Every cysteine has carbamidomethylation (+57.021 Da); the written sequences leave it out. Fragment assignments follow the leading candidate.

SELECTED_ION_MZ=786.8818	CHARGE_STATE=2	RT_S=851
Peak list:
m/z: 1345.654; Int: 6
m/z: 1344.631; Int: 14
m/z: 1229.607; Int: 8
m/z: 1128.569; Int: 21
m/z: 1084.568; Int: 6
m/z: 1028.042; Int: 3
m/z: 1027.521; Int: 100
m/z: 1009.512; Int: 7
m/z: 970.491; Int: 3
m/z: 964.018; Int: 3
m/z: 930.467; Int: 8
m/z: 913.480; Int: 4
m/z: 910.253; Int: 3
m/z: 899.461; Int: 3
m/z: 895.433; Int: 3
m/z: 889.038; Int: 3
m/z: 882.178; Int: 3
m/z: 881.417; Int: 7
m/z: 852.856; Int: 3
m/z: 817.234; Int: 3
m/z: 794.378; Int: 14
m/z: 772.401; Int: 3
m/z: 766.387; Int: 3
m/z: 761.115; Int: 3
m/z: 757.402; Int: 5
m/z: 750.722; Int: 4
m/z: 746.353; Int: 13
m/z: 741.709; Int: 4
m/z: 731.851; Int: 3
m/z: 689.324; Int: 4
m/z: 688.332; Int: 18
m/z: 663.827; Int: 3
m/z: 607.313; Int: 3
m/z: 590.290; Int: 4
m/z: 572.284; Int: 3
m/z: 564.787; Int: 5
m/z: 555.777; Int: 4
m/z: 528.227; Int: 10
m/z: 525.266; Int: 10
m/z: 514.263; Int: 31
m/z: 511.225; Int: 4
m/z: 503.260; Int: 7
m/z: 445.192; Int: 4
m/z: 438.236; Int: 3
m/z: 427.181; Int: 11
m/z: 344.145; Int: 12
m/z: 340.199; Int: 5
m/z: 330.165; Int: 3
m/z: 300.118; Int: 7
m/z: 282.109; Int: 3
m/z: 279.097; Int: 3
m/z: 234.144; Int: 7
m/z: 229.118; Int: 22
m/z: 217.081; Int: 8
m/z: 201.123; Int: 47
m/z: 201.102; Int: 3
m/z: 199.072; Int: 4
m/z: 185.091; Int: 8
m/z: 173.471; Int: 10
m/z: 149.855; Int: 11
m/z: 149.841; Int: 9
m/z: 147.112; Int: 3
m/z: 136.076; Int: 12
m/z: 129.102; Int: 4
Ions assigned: y1 +K = 147.112, y2 +S = 234.144, y4 +GF = 438.236, y5 +S = 525.266, y6 +Y = 688.332, y7 +K(+114.04) = 930.467, y8 +P = 1027.521, y8²⁺ = 514.263, y9 +T = 1128.569, y9²⁺ = 564.787, y10 +T = 1229.607, y11 +D = 1344.631, b2 +DI = 229.118, b3 +D = 344.145, b4 +T = 445.192, y1-H2O = 129.102, y8-H2O = 1009.512, y9-H2O²⁺ = 555.777, b4-H2O = 427.181, b5-H2O = 528.227, a2 = 201.123, int. DT-H2O = 199.072, int. DT = 217.081, int. IDT = 330.165, int. PK(+114.04) = 340.199, int. PK(+114.04)Y = 503.260, int. PK(+114.04)YS = 590.290, int. PK(+114.04)YSGF = 794.378, immonium Y = 136.076
Candidate peptides:
1. DIDTTPK(+114.04)YSGFSK, 99%
Monoisotopic mass: 1571.7468 Da
Precursor error: +1.5 ppm
Bond coverage: 10 of 12
Protein match: Cytochrome P450, family 2, subfamily c, polypeptide 69 (Cyp2c69, E9PXC3)
Measured neutral mass: 1571.749 Da

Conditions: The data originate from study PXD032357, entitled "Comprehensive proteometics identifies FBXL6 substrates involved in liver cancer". Material from Mus musculus was analysed. Sample conditions: material: liver tissue; health: normal tissue. Proteolysis: trypsin. For these measurements the instrument was Orbitrap Fusion and fragmentation was done by HCD.